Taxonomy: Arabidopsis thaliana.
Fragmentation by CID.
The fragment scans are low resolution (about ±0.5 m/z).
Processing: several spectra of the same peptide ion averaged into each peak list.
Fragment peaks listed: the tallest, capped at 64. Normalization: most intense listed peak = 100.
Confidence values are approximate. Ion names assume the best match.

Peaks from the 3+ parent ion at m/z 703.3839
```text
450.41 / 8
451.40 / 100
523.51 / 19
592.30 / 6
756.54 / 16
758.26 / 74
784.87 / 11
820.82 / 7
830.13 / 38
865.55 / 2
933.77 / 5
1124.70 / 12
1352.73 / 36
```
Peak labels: 451.40: y1 +K[iTRAQ8plex], 756.54: y4 +YAA, 1124.70: b7, 1352.73: b9 +LD, 758.26: b10(2+) +Y, 784.87: b11-H2O(2+), 820.82: b12-H2O(2+)
Assignment: [iTRAQ8plex]-LFDTIDN[Deamidated]LDYAAK[iTRAQ8plex] - very likely, 90%
PTMs: an iTRAQ 8-plex tag on the N-terminus, deamidation on N7 and an iTRAQ 8-plex tag on K13 | Calculated mass: 2107.1299 Da | Order not shown by the fragments: L1-N7, L8-D9